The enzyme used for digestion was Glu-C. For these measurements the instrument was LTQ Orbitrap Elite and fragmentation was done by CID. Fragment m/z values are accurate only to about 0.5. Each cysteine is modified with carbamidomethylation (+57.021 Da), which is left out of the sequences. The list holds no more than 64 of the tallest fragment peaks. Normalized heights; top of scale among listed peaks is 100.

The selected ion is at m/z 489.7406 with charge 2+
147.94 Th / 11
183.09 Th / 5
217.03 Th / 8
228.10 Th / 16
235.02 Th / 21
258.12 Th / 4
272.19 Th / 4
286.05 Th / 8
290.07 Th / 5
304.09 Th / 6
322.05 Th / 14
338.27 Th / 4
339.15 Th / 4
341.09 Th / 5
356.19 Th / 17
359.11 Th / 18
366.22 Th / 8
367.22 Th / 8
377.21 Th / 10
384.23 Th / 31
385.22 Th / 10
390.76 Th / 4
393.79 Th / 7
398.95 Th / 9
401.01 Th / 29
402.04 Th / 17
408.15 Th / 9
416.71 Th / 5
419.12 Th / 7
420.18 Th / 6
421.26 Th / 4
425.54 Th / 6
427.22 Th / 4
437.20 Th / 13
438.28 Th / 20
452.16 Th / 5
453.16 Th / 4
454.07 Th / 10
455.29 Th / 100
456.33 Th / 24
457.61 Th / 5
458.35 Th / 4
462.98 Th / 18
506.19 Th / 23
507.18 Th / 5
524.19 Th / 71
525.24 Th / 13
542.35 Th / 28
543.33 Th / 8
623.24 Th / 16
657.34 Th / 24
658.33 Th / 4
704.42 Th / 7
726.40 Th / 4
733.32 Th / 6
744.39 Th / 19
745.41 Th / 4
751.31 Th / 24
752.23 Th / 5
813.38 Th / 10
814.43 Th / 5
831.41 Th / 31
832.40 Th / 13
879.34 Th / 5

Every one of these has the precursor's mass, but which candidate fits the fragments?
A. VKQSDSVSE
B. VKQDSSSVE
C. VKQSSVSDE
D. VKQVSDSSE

Option D: VKQVSDSSE.

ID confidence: secure, 99%
Ions assigned: b4+ (455.29) | y5+ (524.19) | b8+ (831.41) | b5+ (542.35) | b4+ iso1 (456.33) | y7+ (751.31) | b6+ (657.34) | y5-H2O+ (506.19) | y2+ (235.02) | b4-NH3+ (438.28) | b7+ (744.39) | b3+ (356.19) | b2+ (228.10) | y6+ (623.24) | y3+ (322.05) | b8+ iso1 (832.40) | y4+ (437.20) | y1+ (147.94) | b8-H2O+ (813.38) | b5+ iso1 (543.33) | y2-H2O+ (217.03) | y4-H2O+ (419.12) | y3-H2O+ (304.09) | y7-H2O+ (733.32) | y7+ iso1 (752.23) | y8+ (879.34) | y5-H2O+ iso1 (507.18) | b7-H2O+ (726.40) | b7+ iso1 (745.41) | b3-NH3+ (339.15) | b6+ iso1 (658.33) | b3-H2O+ (338.27)